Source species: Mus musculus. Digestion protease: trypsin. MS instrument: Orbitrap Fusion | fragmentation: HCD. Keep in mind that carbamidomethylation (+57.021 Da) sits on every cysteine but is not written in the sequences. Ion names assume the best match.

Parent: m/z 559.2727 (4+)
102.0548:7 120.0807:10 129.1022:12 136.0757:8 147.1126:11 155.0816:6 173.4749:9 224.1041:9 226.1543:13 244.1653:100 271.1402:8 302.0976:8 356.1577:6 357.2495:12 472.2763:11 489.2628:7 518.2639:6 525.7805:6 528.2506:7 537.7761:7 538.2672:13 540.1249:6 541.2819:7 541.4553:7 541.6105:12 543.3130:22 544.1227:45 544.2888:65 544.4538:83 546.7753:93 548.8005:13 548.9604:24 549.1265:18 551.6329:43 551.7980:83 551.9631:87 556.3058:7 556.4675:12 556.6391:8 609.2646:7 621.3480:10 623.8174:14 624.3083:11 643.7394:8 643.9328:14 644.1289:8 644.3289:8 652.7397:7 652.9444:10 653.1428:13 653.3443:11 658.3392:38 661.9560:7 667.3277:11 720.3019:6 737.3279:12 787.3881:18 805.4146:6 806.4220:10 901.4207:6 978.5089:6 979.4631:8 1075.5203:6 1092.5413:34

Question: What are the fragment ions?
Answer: y1 +K = 147.1126, y2 +P = 244.1653, y3 +I = 357.2495, y4 +D = 472.2763, y5 +A = 543.3130, y6 +D = 658.3392, y7 +E = 787.3881, y8 +N = 901.4207, b4 = 621.3480, b7(2+) +LEN = 489.2628, b8 +D = 1092.5413, b8(2+) = 546.7753, b10(2+) +PG = 623.8174, b11(2+) +S = 667.3277, y1-H2O = 129.1022, y2-H2O = 226.1543, b8-NH3 = 1075.5203, b8-NH3(2+) = 538.2672, internal-DAD = 302.0976, internal-PGSN = 356.1577, imm. E = 102.0548

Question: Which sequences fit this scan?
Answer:
#1 IK(gg)QHLENDPGSNEDADIPK [secure]

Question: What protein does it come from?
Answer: Thioredoxin-like protein 1 (Txnl1, Q8CDN6), residues 103 to 121.

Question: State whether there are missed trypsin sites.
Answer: Count: 0.

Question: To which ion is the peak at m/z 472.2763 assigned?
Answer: m/z 472.2763 is due to y4, that is, the last 4 residues (DIPK), charge 1+.

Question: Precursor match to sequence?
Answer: The theoretical value, m/z 559.2726, yields a relative error of +0.3 ppm.